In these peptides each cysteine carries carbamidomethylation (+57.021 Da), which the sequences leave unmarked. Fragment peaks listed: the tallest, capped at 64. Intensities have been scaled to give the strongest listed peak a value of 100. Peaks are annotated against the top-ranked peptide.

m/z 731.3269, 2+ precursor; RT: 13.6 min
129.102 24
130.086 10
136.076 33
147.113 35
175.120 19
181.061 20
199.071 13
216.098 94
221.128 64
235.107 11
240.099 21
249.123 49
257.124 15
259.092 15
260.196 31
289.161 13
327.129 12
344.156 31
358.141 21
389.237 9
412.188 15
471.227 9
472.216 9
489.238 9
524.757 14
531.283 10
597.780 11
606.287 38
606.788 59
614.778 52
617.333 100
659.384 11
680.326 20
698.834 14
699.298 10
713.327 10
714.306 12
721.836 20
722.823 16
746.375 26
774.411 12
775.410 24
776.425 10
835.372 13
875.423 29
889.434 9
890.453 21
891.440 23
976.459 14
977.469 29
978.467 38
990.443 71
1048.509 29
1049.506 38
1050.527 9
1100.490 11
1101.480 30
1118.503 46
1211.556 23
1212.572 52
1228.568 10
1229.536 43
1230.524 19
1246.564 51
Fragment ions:
- y1-H2O, 129.102
- y1-NH3, 130.086
- y1, 147.113
- b2-NH3, 199.071
- b2, 216.098
- internal QQ, 257.124
- internal EE, 259.092
- y2, 260.196
- b3-NH3, 327.129
- b3, 344.156
- internal EPM, 358.141
- y3, 389.237
- internal PMEI, 471.227
- b4, 472.216
- y10-H2O²⁺, 614.778
- y5, 617.333
- prec-NH3²⁺, 722.823
- y6, 746.375
- y7, 875.423
- y8, 990.443
- y9-H2O, 1100.490
- y9-NH3, 1101.480
- y9, 1118.503
- y10-NH3, 1229.536
- y10, 1246.564
Likeliest peptide: SQQQDEEPMEIK
Confidence: 99%
Chemical formula: C59H96N16O25S | Precursor mass error: -4.2 ppm | Matched intensity: 48% | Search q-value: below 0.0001 | Neutral mass: 1460.639 Da | Order not fixed by the main ion series: S1-Q2, P8-M9

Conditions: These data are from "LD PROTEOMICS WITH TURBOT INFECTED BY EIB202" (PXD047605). Taxonomy: Scophthalmus maximus. The sample: material: liver lipid droplets; time: 48 hours post-injection; treatment: PBS injection (control). Peptides were generated by digestion with trypsin. Instrument = Q Exactive HF; fragmentation = HCD.